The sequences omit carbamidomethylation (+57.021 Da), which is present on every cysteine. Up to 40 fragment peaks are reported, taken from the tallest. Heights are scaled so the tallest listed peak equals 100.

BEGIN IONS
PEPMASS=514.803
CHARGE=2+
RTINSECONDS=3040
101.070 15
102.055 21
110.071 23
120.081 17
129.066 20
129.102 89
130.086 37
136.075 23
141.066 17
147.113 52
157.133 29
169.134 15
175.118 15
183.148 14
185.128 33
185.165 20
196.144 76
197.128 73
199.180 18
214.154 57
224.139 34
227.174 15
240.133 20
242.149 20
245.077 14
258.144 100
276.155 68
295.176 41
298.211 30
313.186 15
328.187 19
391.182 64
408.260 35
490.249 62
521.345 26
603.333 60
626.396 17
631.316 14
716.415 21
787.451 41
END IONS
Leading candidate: QLALLVDEK, 99%
Modifications: none | Calculated mass: 1027.5914 Da | Cleavages seen: 7 of 8 | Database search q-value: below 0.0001 | Source protein: tyrosine ammonia-lyase (HMPREF9195_00718, A0AA87TFD7) | Order not fixed by the main ion series: Q1-L2
Peak identities: a1 = 101.070 | immonium E = 102.055 | y1-H2O = 129.102 | y1-NH3 = 130.086 | y1 = 147.113 | int LA-CO = 157.133 | int LA = 185.128 | int LL-CO = 199.180 | a2 = 214.154 | b2-H2O = 224.139 | int LL = 227.174 | b2 = 242.149 | int DE = 245.077 | y2-H2O = 258.144 | y2 = 276.155 | b3-H2O = 295.176 | int LAL = 298.211 | b3 = 313.186 | int LVD = 328.187 | y3 = 391.182 | b4-H2O = 408.260 | y4 = 490.249 | b5-H2O = 521.345 | y5 = 603.333 | y6 = 716.415 | y7 = 787.451

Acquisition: Sample conditions: material: cell pellet. The digest was prepared with trypsin. Instrument | Q Exactive.